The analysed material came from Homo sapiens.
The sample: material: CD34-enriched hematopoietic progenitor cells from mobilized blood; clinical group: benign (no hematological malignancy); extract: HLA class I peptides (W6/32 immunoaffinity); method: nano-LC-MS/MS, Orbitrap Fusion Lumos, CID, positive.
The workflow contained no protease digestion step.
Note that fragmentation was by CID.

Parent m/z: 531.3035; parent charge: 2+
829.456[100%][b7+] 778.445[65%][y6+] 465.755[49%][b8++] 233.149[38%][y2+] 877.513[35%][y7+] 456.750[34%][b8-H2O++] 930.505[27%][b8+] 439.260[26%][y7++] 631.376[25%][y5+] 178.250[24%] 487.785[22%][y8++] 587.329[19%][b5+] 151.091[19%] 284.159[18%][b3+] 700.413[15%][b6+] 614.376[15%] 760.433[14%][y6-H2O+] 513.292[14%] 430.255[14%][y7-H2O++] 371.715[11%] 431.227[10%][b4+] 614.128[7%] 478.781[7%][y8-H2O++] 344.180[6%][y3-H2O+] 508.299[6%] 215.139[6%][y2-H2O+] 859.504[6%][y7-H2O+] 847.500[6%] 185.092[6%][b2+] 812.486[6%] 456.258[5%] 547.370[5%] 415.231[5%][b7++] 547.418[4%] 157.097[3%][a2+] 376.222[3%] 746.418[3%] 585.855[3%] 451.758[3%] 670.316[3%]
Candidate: SPVFRLETL
Confidence: 0.99
PTMs: none; Error: +0.7 ppm; Backbone bonds with an ion: 8 of 8; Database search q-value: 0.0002; From protein: Transient receptor potential cation channel subfamily V member 2 (TRPV2, Q9Y5S1); Protein's organism: Homo sapiens; Measured neutral mass: 1060.592 Da; Order not shown by the fragments: none